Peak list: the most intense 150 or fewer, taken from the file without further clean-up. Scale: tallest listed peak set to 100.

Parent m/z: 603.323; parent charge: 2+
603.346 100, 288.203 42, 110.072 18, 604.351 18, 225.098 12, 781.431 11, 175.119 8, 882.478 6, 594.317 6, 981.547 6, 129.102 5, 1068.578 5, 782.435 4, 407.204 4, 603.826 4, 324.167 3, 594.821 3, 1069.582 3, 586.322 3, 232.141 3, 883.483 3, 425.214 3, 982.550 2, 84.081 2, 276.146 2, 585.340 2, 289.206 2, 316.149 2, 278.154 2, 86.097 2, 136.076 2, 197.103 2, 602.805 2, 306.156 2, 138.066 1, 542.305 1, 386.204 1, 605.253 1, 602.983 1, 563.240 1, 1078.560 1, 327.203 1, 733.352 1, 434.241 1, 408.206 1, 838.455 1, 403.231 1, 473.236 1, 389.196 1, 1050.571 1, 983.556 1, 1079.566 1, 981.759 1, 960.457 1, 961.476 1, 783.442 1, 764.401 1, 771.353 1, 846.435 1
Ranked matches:
  HSVTPAAPQAAR - firm
Mods: none | Intensity explained: 33% | Bond coverage: 6 of 11 | From protein: Protein Shroom3 (Shroom3, Q9QXN0) | Measured neutral mass: 1204.631 Da
Peaks accounted for: 175.12: y1 | 542.31: y5 | 781.43: y8 | 882.48: y9 | 981.55: y10 | 1068.58: y11 | 225.10: b2 | 324.17: b3 | 425.21: b4 | 764.40: y8-NH3 | 1050.57: y11-H2O | 306.16: b3-H2O | 407.20: b4-H2O | 197.10: a2 | 594.32: parent-H2O++ | 110.07: imm(H) | 408.21: b4-H2O M+1 | 594.82: parent-H2O++ M+1 | 782.44: y8 M+1 | 783.44: y8 M+2 | 883.48: y9 M+1 | 982.55: y10 M+1 | 983.56: y10 M+2 | 1069.58: y11 M+1

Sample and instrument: The sample was taken from Mus musculus. Experimental condition: material: nuclear extract; extract: GFP-trap immunoprecipitate. enzyme=trypsin. Fragment spectra were generated by HCD and measured on Q Exactive HF-X.